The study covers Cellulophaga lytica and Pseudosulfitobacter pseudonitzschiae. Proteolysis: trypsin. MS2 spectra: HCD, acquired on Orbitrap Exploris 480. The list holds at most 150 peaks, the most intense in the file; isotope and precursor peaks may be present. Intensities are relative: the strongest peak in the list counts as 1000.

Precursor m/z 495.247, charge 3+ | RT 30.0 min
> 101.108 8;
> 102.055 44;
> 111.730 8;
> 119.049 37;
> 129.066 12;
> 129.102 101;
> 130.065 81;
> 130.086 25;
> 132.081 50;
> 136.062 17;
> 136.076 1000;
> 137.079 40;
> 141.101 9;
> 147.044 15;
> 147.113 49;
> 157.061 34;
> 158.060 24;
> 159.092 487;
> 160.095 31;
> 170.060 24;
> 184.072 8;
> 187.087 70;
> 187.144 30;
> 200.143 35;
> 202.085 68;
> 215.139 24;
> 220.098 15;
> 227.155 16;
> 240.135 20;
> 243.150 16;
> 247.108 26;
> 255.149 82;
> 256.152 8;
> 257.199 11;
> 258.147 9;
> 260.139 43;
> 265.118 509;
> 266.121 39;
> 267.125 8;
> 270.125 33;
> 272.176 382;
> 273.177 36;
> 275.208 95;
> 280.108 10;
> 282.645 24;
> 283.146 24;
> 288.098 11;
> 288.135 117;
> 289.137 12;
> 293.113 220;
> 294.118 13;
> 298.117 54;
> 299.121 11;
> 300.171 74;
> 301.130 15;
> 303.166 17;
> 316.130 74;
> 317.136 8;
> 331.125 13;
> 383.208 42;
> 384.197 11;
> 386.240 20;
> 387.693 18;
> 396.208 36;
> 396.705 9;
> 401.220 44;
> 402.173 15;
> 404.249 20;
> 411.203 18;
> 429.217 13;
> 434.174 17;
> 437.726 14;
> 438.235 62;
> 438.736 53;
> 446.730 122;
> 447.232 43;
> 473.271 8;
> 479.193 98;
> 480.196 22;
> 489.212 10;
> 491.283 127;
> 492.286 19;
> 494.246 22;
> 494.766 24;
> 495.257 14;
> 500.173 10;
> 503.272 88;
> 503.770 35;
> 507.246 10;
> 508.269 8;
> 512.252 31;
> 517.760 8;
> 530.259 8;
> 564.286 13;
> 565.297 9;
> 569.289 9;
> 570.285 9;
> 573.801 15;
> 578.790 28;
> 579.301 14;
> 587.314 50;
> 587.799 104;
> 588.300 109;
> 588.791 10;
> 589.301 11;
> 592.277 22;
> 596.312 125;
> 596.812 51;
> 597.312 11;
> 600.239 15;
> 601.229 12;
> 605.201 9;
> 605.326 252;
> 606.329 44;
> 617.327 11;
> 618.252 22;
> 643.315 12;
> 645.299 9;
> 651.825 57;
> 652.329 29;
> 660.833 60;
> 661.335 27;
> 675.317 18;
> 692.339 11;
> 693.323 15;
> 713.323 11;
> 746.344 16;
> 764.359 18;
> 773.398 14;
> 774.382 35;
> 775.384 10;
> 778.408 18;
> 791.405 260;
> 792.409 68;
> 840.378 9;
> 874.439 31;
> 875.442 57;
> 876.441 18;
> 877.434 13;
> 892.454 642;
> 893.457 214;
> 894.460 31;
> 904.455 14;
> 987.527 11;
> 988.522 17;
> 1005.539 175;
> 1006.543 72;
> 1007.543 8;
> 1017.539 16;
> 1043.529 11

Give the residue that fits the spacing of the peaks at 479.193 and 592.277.
They sit 113.084 apart, and that matches leucine or isoleucine (L/I) (residue mass 113.084).

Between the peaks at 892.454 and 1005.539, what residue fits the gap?
The observed gap, 113.085, agrees with the residue mass of leucine or isoleucine (L/I), 113.084.

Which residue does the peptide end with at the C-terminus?
K = lysine.

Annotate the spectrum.
imm(K) = 101.108; imm(E) = 102.055; y1-H2O = 129.102; y1-NH3 = 130.086; imm(Y) = 136.076; imm(Y) iso1 = 137.079; y1 = 147.113; imm(W) = 159.092; imm(W) iso1 = 160.095; int. IT-CO = 187.144; int. IT = 215.139; int. EK-H2O = 240.135; y2-H2O = 257.199; int. EK = 258.147; int. TW-CO = 260.139; a2 = 265.118; a2 iso1 = 266.121; a2 iso2 = 267.125; int. TW-H2O = 270.125; int. WI-CO = 272.176; int. WI-CO iso1 = 273.177; y2 = 275.208; int. TW = 288.135; int. TW iso1 = 289.137; b2 = 293.113; b2 iso1 = 294.118; int. EW-H2O = 298.117; int. EW-H2O iso1 = 299.121; int. WI = 300.171; int. WN = 301.130; y5 2+ = 303.166; int. EW = 316.130; int. EW iso1 = 317.136; int. NSE = 331.125; int. WIT-H2O = 383.208; y3-H2O = 386.240; y6-NH3 2+ = 387.693; y6 2+ = 396.208; int. WIT = 401.220; y3 = 404.249; y7-H2O 2+ = 437.726; y7 2+ = 446.730; y7 2+ iso1 = 447.232; y4-H2O = 473.271; b3 = 479.193; b3 iso1 = 480.196; int. TWNS = 489.212; y4 = 491.283; y4 iso1 = 492.286; y8 2+ = 503.272; y8 2+ iso1 = 503.770; int. EWIT = 530.259; a4 = 564.286; y5-H2O = 587.314; y9-NH3 2+ = 587.799; y5-NH3 = 588.300; y5-NH3 iso1 = 589.301; b4 = 592.277; y9 2+ = 596.312; y9 2+ iso1 = 596.812; y9 2+ iso2 = 597.312; y5 = 605.326; y5 iso1 = 606.329; y10-H2O 2+ = 651.825; y10-H2O 2+ iso1 = 652.329; y10 2+ = 660.833; y10 2+ iso1 = 661.335; b5-H2O = 675.317; b5 = 693.323; y6-H2O = 773.398; y6-NH3 = 774.382; y6-NH3 iso1 = 775.384; y6 = 791.405; y6 iso1 = 792.409; y7-H2O = 874.439; y7 = 892.454; y7 iso1 = 893.457; y7 iso2 = 894.460; y8-H2O = 987.527; y8 = 1005.539; y8 iso1 = 1006.543; y8 iso2 = 1007.543

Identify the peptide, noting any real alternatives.
YEWITWNSEKK [99%]

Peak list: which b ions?
b2, b3, b4 and b5.